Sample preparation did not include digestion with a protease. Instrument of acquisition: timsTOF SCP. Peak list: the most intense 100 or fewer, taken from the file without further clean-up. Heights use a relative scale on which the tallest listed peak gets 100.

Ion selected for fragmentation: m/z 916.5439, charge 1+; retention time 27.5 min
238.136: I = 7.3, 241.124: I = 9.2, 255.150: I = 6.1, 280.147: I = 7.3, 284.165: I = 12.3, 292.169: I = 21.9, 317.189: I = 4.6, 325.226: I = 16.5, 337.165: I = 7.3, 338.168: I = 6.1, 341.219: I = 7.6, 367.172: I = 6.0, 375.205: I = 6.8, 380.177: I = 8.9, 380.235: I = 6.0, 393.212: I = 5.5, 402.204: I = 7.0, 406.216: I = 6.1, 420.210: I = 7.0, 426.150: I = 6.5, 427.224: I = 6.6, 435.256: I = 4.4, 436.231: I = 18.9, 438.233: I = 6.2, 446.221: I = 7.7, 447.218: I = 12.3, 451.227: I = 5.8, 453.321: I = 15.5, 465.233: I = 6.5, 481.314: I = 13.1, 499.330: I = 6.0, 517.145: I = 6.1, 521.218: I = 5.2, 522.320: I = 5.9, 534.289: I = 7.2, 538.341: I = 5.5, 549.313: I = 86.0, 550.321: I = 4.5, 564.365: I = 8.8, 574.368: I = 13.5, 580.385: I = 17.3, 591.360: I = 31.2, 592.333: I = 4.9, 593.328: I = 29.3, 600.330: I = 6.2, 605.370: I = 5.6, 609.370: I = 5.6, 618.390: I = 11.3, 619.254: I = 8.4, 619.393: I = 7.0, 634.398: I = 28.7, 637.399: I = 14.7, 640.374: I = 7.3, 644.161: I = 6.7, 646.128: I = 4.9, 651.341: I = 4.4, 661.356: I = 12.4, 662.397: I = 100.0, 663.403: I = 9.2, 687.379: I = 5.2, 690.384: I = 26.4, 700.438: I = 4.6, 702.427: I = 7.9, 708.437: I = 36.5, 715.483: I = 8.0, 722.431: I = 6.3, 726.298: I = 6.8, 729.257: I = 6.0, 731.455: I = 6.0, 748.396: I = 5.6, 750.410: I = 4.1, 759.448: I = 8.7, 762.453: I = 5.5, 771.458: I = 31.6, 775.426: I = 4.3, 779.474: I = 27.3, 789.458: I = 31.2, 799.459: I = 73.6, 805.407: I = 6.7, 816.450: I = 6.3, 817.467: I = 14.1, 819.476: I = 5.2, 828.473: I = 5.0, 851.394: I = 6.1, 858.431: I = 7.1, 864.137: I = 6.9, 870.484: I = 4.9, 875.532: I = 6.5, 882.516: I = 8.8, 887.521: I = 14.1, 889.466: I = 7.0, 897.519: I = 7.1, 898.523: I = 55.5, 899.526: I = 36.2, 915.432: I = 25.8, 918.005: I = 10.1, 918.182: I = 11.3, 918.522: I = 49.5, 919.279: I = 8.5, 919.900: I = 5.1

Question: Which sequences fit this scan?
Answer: HAAGVLLHV
Confidence: 99%
Close rivals: none in contention

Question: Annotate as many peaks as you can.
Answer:
- 255.150: y2
- 280.147: b3
- 337.165: b4
- 341.219: AGVL internal
- 436.231: b5
- 481.314: y4
- 549.313: b6
- 550.321: b6+i
- 580.385: y5
- 634.398: a7
- 637.399: y6
- 662.397: b7
- 663.403: b7+i
- 708.437: y7
- 771.458: a8
- 779.474: y8
- 799.459: b8
- 898.523: precursor-H2O
- 899.526: precursor-H2O+i

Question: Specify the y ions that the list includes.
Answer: y2, y4, y5, y6, y7 and y8.

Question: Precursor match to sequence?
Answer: Since the calculated m/z is 916.5363, the error works out to +8.3 ppm.